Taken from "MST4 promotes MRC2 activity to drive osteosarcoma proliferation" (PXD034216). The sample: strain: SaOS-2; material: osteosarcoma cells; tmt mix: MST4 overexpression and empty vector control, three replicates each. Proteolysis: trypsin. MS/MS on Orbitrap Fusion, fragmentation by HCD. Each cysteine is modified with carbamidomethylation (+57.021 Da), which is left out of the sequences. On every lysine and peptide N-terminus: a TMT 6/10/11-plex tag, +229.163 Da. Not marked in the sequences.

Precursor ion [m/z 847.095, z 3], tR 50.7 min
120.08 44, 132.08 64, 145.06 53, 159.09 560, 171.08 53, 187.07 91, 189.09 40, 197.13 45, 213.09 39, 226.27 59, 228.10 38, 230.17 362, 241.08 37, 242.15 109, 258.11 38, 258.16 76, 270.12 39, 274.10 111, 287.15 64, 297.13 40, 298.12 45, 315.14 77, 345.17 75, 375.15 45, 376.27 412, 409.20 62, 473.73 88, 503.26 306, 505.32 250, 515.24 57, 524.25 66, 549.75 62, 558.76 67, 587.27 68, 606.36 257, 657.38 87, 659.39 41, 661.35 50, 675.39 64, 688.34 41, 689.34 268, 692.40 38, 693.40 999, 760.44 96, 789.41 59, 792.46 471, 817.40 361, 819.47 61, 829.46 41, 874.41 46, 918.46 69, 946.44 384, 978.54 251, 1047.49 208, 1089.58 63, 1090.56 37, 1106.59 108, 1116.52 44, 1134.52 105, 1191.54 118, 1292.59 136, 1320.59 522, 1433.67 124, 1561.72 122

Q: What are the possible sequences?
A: SGEWQETSGEIQWVSTEK (99%)

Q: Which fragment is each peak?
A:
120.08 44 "?", 132.08 64 "?", 145.06 53 "int SG", 159.09 560 "imm. W", 171.08 53 "int TS-H2O", 187.07 91 "int GE", 189.09 40 "int TS", 197.13 45 "?", 213.09 39 "?", 226.27 59 "?", 228.10 38 "?", 230.17 362 "intact tag", 241.08 37 "?", 242.15 109 "int IQ", 258.11 38 "int QE", 258.16 76 "?", 270.12 39 "?", 274.10 111 "int SGE", 287.15 64 "int WQ-CO", 297.13 40 "?", 298.12 45 "?", 315.14 77 "int WQ", 345.17 75 "?", 375.15 45 "int ETSG", 376.27 412 "y1", 409.20 62 "?", 473.73 88 "?", 503.26 306 "b3", 505.32 250 "y2", 515.24 57 "?", 524.25 66 "?", 549.75 62 "?", 558.76 67 "?", 587.27 68 "?", 606.36 257 "y3", 657.38 87 "?", 659.39 41 "?", 661.35 50 "a4", 675.39 64 "y4-H2O", 688.34 41 "?", 689.34 268 "b4", 692.40 38 "?", 693.40 999 "y4", 760.44 96 "?", 789.41 59 "a5", 792.46 471 "y5", 817.40 361 "b5", 819.47 61 "?", 829.46 41 "?", 874.41 46 "?", 918.46 69 "a6", 946.44 384 "b6", 978.54 251 "y6", 1047.49 208 "b7", 1089.58 63 "y7-NH3", 1090.56 37 "?", 1106.59 108 "?", 1116.52 44 "b8-H2O", 1134.52 105 "b8", 1191.54 118 "b9", 1292.59 136 "a10", 1320.59 522 "b10", 1433.67 124 "b11", 1561.72 122 "b12"

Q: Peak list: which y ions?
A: y1, y2, y3, y4, y5 and y6.

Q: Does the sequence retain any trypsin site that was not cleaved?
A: Count: 0.